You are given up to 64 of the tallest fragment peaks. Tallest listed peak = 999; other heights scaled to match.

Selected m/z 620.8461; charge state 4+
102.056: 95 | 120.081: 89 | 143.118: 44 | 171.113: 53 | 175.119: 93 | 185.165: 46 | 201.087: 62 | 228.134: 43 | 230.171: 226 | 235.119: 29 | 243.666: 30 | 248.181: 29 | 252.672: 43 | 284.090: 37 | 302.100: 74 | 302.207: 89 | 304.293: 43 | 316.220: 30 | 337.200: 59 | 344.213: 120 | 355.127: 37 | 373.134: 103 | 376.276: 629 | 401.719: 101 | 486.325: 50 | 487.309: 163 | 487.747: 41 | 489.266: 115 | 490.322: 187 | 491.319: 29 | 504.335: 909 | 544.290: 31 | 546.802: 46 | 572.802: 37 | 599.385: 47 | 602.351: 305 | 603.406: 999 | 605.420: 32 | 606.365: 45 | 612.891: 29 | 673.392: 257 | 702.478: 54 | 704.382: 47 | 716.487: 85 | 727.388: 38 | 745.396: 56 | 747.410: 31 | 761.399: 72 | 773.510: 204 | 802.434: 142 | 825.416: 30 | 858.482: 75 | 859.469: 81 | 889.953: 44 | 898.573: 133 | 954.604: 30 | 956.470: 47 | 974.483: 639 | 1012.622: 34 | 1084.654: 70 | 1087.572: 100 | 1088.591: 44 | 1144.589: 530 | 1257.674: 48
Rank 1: [TMT6plex]-LDGETIPHFPANQEVLNK[TMT6plex], near certain, 99%
Modified residues: a TMT 6/10/11-plex tag on the N-terminus and a TMT 6/10/11-plex tag on K18; Molecular formula: C106[13C]8H180N26[15N]2O33; Theoretical neutral mass: 2479.3477 Da; Error: +3.1 ppm; Matched intensity: 37%; Bond coverage: 9 of 17; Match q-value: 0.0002; Source protein: Adenylosuccinate synthetase isozyme 2 (Adss2, A6JGD7); Organism: Rattus norvegicus
Fragment assignments:
y1+: 376.276
y2+: 490.322
y3+: 603.406
y3++: 302.207
y4+: 702.478
b5+: 745.396
b6+: 858.482
b8++: 546.802
b11++: 704.382
b12++: 761.399
b14++: 889.953
b5-H2O+: 727.388
a3+: 487.309
internal DGE-H2O: 284.090
internal DGE: 302.100
immonium E: 102.056
immonium F: 120.081
cleaved tag: 230.171
Likely also present: [TMT6plex]-C[Carbamidomethyl]VIAEGDLGIVQK[TMT6plex] (3+, m/z 620.70): y2+ 504.335, b4+ 673.392, y4+ 716.487, y5+ 773.510, b5+ 802.434, b7+ 974.483, b8+ 1087.572, b9+ 1144.589, b10+ 1257.674

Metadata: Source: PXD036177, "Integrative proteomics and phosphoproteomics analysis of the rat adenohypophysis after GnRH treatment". Organism(s): Rattus norvegicus. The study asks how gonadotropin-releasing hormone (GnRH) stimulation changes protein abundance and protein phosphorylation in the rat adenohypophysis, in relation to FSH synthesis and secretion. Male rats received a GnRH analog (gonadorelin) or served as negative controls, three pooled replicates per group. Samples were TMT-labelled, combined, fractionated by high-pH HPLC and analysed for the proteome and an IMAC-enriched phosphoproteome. For digestion, trypsin was used. Which instrument and fragmentation? Q Exactive HF and HCD.